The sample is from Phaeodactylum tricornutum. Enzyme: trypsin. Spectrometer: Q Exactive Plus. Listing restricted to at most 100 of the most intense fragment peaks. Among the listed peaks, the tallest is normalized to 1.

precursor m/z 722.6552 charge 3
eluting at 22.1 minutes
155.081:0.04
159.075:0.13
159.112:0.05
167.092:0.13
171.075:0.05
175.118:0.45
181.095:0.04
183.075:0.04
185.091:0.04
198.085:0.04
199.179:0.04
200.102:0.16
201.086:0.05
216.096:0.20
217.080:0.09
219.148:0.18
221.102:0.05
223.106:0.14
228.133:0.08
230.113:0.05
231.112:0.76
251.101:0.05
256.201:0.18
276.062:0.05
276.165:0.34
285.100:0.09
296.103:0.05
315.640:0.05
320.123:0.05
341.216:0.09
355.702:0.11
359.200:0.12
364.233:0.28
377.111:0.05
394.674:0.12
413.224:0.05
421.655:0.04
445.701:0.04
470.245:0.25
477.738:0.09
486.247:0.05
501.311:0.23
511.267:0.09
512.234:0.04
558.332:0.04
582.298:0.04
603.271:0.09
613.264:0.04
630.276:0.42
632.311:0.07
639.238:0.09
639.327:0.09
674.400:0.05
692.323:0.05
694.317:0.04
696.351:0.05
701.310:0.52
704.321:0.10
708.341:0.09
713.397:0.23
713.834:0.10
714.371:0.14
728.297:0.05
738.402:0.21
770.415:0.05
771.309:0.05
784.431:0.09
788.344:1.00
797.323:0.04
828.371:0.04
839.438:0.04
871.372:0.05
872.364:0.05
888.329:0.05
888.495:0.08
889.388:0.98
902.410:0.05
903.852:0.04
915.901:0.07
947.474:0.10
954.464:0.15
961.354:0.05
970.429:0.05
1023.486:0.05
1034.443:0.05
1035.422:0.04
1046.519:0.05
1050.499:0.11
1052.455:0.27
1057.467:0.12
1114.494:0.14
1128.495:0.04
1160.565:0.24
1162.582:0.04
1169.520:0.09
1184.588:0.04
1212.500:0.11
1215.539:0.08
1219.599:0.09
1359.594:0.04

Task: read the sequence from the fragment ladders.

Precursor record: m/z 722.6552 | charge 3+ | neutral mass 2164.944 Da.

From the C-terminus, the y series, with water plus one proton (19.018) as its origin:
y1 175.118: +156.100 = R
y2 276.165: +101.047 = T
y3 413.224: +137.059 = H
y4 470.245: +57.021 = G
y5 630.276: +160.031 = C(+57.02)
y6 701.310: +71.034 = A
y7 788.344: +87.034 = S
y8 889.388: +101.044 = T
y9 1052.455: +163.067 = Y
Between the last y ion and the whole peptide (MH+): 1113.50 = a stretch that the mass alone does not identify

From a start of one proton (1.007), the b ions read from the N-terminal end:
b(n) 364.233: +363.226 = a stretch that the mass alone does not identify
b(n) 511.267: +147.034 = M(+15.99)
b(n) 582.298: +71.031 = A
b(n) 639.327: +57.029 = G
b(n) 738.402: +99.075 = V
b(n) 839.438: +101.036 = T
b(n) 954.464: +115.026 = D
b(n) 1114.494: +160.030 = C(+57.02)

Together the steps give {363.226}M[+15.9949]AGVTDC[+57.0215]YTSAC[+57.0215]GHTR, with each open stretch written as its mass.

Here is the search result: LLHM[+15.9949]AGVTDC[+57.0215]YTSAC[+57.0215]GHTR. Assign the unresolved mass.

The gap of 363.226 is LLH, calculated 363.227.
Peptide mass: 2164.945 Da (calculated).

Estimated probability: 0.99
Identified fragments:
  175.118 y1
  276.165 y2
  413.224 y3
  470.245 y4
  630.276 y5
  315.640 y5(2+)
  701.310 y6
  788.344 y7
  394.674 y7(2+)
  889.388 y8
  1052.455 y9
  364.233 b3
  511.267 b4
  582.298 b5
  639.327 b6
  738.402 b7
  839.438 b8
  954.464 b9
  477.738 b9(2+)
  1114.494 b10
  771.309 y7-NH3
  871.372 y8-H2O
  872.364 y8-NH3
  1034.443 y9-H2O
  1035.422 y9-NH3
  674.400 b7-CH4SO
  1050.499 b10-CH4SO
  199.179 a2
  159.075 internal SA
  217.080 internal TD
  228.133 internal AGV
  276.062 internal DC[+57.0215]
  285.100 internal HM[+15.9949]
  377.111 internal TDC[+57.0215]